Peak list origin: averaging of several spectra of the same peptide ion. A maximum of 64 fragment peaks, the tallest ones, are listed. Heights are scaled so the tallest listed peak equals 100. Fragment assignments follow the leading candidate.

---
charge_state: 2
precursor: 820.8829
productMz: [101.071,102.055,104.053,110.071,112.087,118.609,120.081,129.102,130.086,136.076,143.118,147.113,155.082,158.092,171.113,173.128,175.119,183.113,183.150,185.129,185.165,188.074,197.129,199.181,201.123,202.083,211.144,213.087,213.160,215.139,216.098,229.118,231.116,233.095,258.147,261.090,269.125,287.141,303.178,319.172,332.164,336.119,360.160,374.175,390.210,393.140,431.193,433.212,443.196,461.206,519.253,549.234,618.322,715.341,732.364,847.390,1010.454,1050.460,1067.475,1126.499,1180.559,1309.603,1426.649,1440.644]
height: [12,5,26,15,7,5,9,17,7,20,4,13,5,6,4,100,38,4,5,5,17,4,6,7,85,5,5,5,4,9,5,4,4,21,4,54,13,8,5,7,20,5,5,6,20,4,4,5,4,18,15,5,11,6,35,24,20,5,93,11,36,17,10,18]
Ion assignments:
- immonium Q, 101.07
- immonium E, 102.06
- immonium M, 104.05
- immonium R-NH3, 112.09
- immonium Y, 136.08
- int. IG-CO, 143.12
- y1-NH3, 158.09
- int. IG, 171.11
- a2, 173.13
- y1, 175.12
- b2-H2O, 183.11
- b2, 201.12
- int. SQ, 216.10
- int. VE, 229.12
- int. VM, 231.12
- int. ME-CO, 233.10
- int. ME, 261.09
- y2, 303.18
- b3, 332.16
- int. GYD, 336.12
- int. VME, 360.16
- int. MEI, 374.18
- y3, 390.21
- int. YDN, 393.14
- int. MEIG, 431.19
- a4, 433.21
- b4-H2O, 443.20
- b4, 461.21
- y4, 519.25
- y5, 618.32
- y6-NH3, 715.34
- y6, 732.36
- y7, 847.39
- y8, 1010.45
- y9, 1067.48
- y10, 1180.56
- y11, 1309.60
- y12, 1440.64
Shortlist:
1. TVMEIGYDNVESQR	0.99
Calculated mass: 1639.7512 Da
Intensity explained: 79%
Source protein: Maltoporin (lamB, P02943)
Location: 347-360
Protein's organism: Escherichia coli
Order not shown by the fragments: T1-V2

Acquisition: The origin of the sample is Escherichia coli. The data were collected using HCD fragmentation.